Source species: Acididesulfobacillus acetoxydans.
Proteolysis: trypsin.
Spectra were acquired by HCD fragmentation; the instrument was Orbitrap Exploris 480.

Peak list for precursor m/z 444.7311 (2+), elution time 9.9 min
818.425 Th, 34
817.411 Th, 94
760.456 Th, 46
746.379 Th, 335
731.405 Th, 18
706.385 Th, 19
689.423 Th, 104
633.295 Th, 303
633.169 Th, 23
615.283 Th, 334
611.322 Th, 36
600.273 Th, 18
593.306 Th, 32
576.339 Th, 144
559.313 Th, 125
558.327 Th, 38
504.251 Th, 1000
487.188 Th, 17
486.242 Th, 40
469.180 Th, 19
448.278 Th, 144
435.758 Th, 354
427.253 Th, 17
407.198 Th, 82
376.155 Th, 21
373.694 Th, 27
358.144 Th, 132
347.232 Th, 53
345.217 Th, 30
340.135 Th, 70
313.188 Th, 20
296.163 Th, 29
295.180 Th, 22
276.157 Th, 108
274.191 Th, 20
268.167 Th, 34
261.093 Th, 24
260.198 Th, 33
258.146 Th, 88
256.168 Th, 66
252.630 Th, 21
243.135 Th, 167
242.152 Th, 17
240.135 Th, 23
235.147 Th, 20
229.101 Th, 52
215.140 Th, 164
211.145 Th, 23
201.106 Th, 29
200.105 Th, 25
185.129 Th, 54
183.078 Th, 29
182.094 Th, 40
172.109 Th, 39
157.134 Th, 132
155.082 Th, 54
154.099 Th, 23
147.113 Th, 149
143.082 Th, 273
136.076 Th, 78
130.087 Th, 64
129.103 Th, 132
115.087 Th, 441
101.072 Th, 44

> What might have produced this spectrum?
AAIEPMEK - 99%

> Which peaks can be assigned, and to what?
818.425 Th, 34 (?)
817.411 Th, 94 (y7)
760.456 Th, 46 (?)
746.379 Th, 335 (y6)
731.405 Th, 18 (?)
706.385 Th, 19 (?)
689.423 Th, 104 (?)
633.295 Th, 303 (y5)
633.169 Th, 23 (?)
615.283 Th, 334 (y5-H2O)
611.322 Th, 36 (?)
600.273 Th, 18 (?)
593.306 Th, 32 (?)
576.339 Th, 144 (?)
559.313 Th, 125 (?)
558.327 Th, 38 (?)
504.251 Th, 1000 (y4)
487.188 Th, 17 (int. EPME)
486.242 Th, 40 (y4-H2O)
469.180 Th, 19 (?)
448.278 Th, 144 (?)
435.758 Th, 354 (?)
427.253 Th, 17 (?)
407.198 Th, 82 (y3)
376.155 Th, 21 (?)
373.694 Th, 27 (y6 2+)
358.144 Th, 132 (int. EPM)
347.232 Th, 53 (?)
345.217 Th, 30 (?)
340.135 Th, 70 (int. EPM-H2O)
313.188 Th, 20 (?)
296.163 Th, 29 (?)
295.180 Th, 22 (?)
276.157 Th, 108 (y2)
274.191 Th, 20 (?)
268.167 Th, 34 (?)
261.093 Th, 24 (int. ME)
260.198 Th, 33 (?)
258.146 Th, 88 (y2-H2O)
256.168 Th, 66 (b3)
252.630 Th, 21 (y4 2+)
243.135 Th, 167 (int. IE)
242.152 Th, 17 (?)
240.135 Th, 23 (?)
235.147 Th, 20 (?)
229.101 Th, 52 (int. PM)
215.140 Th, 164 (int. IE-CO)
211.145 Th, 23 (?)
201.106 Th, 29 (int. PM-CO)
200.105 Th, 25 (?)
185.129 Th, 54 (int. AI)
183.078 Th, 29 (?)
182.094 Th, 40 (?)
172.109 Th, 39 (?)
157.134 Th, 132 (int. AI-CO)
155.082 Th, 54 (?)
154.099 Th, 23 (?)
147.113 Th, 149 (y1)
143.082 Th, 273 (b2)
136.076 Th, 78 (?)
130.087 Th, 64 (y1-NH3)
129.103 Th, 132 (y1-H2O)
115.087 Th, 441 (a2)
101.072 Th, 44 (?)
Likely interfering peptide: QAIQTSLK, 2+, precursor 444.76. Ions: b2 200.105, y2 260.198, b3 313.188, y3 347.232, y4 448.278, y5 576.339, y6 689.423, y7 760.456